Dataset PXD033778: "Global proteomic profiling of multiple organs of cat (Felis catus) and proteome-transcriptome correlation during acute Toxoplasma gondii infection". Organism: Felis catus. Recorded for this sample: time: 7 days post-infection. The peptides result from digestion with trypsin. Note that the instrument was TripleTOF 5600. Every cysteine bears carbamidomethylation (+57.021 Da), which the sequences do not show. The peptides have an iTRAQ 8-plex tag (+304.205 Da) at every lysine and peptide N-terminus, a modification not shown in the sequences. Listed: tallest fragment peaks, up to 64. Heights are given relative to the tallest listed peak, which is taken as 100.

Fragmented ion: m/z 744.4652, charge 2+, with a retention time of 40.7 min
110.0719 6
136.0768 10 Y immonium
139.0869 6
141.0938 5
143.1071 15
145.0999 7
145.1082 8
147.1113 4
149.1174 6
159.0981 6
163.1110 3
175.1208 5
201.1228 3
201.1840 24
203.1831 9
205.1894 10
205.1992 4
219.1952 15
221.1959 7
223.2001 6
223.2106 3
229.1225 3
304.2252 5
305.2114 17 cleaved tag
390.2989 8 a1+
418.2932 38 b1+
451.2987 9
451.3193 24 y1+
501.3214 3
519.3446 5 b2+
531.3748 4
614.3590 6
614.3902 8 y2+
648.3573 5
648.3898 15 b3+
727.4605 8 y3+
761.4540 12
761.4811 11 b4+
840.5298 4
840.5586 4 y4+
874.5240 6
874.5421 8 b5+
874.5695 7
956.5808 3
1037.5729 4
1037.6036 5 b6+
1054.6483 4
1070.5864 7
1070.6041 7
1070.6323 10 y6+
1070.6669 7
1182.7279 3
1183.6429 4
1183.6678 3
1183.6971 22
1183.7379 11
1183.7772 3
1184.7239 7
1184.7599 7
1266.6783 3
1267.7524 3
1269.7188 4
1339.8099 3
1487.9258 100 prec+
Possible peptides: {"ITELLYK": "99%"}
Precursor error: -4.2 ppm
Share of listed intensity explained: 46%
Bonds covered: 6 of 6
Taxon: Felis catus
Order not fixed by the main ion series: none